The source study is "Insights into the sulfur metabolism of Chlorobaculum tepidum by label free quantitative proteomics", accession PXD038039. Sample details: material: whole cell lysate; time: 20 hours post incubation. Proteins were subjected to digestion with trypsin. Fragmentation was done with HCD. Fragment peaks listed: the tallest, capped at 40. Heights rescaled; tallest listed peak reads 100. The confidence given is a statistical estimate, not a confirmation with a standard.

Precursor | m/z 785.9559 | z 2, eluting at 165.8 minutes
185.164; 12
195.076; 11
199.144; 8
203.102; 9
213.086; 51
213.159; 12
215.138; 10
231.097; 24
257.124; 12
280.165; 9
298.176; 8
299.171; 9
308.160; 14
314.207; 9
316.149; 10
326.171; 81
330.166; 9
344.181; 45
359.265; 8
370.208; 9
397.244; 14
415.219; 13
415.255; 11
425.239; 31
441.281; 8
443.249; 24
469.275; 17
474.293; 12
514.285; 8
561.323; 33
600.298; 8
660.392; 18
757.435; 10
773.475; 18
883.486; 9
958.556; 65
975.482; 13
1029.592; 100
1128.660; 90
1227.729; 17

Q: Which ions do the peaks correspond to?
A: y3+ +LVK (359.265), y4+ +D (474.293), y5+ +S (561.323), y6+ +V (660.392), y7+ +L (773.475), y9+ +GQ (958.556), y10+ +A (1029.592), y11+ +V (1128.660), y12+ +V (1227.729), b2+ +ET (231.097), b3+ +L (344.181), b4+ +V (443.249), b2-H2O+ (213.086), b3-H2O+ (326.171), b4-H2O+ (425.239), a2+ (203.102), a4+ (415.255), internal-LV-CO (185.164), internal-VV (199.144), internal-LV (213.159), internal-TL (215.138), internal-AGQ (257.124), internal-GQL (299.171), internal-TLV (314.207), internal-SDL (316.149), internal-AGQL (370.208), internal-LVSD (415.219)

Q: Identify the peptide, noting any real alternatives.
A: ETLVVAGQLVSDLVK
Confidence in the match: almost certain